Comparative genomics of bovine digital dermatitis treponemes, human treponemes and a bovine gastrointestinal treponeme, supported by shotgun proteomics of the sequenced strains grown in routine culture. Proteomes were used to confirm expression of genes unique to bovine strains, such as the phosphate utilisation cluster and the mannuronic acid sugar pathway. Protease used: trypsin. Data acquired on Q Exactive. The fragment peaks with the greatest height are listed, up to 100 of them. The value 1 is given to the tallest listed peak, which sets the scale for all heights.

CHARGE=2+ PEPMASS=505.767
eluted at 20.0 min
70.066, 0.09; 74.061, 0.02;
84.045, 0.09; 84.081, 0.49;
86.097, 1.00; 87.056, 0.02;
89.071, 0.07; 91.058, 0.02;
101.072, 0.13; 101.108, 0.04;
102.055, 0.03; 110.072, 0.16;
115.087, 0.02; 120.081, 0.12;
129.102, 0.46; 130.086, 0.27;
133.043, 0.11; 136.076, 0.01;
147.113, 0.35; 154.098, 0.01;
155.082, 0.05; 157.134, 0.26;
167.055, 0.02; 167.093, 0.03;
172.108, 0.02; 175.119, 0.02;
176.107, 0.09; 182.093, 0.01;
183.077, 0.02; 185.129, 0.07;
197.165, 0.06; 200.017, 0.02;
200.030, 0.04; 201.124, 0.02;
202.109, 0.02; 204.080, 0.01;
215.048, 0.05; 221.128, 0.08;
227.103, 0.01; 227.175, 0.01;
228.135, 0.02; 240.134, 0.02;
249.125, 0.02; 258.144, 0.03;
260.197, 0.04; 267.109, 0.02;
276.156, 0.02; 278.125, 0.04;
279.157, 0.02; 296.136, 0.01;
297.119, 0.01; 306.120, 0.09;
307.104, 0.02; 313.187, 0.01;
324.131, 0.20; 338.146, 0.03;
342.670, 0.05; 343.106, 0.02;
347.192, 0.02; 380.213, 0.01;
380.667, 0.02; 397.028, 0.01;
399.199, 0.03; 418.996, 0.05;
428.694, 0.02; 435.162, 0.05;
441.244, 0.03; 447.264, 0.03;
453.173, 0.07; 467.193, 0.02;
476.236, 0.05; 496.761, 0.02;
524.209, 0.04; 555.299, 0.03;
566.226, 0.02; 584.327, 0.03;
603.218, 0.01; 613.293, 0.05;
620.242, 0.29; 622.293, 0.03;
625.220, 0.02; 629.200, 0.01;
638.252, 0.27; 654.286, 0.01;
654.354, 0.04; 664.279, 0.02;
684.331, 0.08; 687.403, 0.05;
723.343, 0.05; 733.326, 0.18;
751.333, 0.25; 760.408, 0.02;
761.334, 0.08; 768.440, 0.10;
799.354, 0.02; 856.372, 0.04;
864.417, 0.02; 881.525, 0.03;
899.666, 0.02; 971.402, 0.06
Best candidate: EH[+57.0215]EANLIK
Estimated confidence: 75%
Competing matches: anything else (prob. 25%)
Fragment matches: 84.045 imm E-H2O, 84.081 imm K-NH3, 86.097 imm L/I, 87.056 imm N, 101.108 imm K, 102.055 a1+, 110.072 imm H, 129.102 y1-H2O+, 130.086 y1-NH3+, 147.113 y1+, 227.175 int. LI, 228.135 int. NL, 260.197 y2+, 296.136 a2+, 306.120 b2-H2O+, 324.131 b2+, 435.162 b3-H2O+, 441.244 y7++, 453.173 b3+, 496.761 parent-H2O++, 524.209 b4+, 620.242 b5-H2O+, 638.252 b5+, 687.403 y6+, 723.343 a6+, 733.326 b6-H2O+, 751.333 b6+, 864.417 b7+